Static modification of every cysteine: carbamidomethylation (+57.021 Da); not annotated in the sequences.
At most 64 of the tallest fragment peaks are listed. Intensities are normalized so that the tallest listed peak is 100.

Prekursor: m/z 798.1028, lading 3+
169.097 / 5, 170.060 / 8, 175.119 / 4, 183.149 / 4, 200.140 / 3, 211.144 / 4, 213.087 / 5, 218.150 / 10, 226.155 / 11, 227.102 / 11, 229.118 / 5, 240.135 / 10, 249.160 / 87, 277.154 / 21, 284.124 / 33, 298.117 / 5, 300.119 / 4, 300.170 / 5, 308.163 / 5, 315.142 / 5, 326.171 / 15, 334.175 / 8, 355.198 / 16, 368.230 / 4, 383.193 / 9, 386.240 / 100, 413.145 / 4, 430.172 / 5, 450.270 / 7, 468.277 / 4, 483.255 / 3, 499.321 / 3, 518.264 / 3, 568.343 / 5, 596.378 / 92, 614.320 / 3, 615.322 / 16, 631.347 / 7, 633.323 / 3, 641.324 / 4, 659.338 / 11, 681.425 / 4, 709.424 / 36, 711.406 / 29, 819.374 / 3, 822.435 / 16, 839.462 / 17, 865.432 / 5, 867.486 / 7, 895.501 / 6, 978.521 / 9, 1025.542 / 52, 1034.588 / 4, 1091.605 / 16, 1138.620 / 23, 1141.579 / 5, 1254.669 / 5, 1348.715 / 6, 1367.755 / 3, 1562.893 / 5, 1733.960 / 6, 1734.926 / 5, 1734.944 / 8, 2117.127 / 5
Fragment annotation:
169.10 → internal PA
183.15 → internal PL-CO
200.14 → y2-H2O
211.14 → internal PL
213.09 → internal DP
218.15 → y2
226.16 → internal PK
227.10 → internal PE
229.12 → internal EV
240.14 → internal PAA
249.16 → a2
277.15 → b2
284.12 → internal GPE
300.17 → internal IW
315.14 → internal WQ
326.17 → internal PEV
334.18 → b3
355.20 → internal PKE
368.23 → y4-H2O
383.19 → internal GPEV
386.24 → y4
430.17 → internal WQD
450.27 → internal PLPAA
483.26 → internal PKEQ
499.32 → y5
596.38 → y6
631.35 → a6
641.32 → b6-H2O
659.34 → b6
709.42 → internal PKEQLI
711.41 → y7
822.44 → y8-NH3
839.46 → y8
867.49 → y15++
1025.54 → y9
1138.62 → y10
1141.58 → b10
1254.67 → b11
1367.76 → b12
1733.96 → y15
Possible peptides:
- YLGPEVPKEQLIWQDPLPAAK	99%
Formula: C113H174N26O31; Monoisotopic mass: 2391.2838 Da; Error: +1.1 ppm; Matched intensity: 83%; Protein match: Catalase-peroxidase (katG, A0AA44WD45); Order not fixed by the main ion series: Y1-L2, P4-V6, P7-Q10, P18-A19, A20-K21

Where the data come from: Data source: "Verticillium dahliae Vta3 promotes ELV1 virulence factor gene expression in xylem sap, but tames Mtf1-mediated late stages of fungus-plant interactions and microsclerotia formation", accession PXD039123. The sample was obtained from Verticillium dahliae JR2. Mycelium grown 5 days in potato dextrose medium; protein extraction, GFP-Trap agarose pull-down, chloroform-methanol extraction, trypsin digest with RapiGest, StageTip cleanup; nanoLC-MS/MS on Q Exactive HF (HCD), MaxQuant/Perseus label-free analysis. Recorded for this sample: strain: JR2; material: mycelium; medium: potato dextrose medium; time: 5 days growth; extract: GFP-Trap pull-down eluate. Protein digestion was performed with trypsin. Acquired on Q Exactive HF. Fragment m/z values are singly charged equivalents where a charge could be assigned, and as recorded otherwise.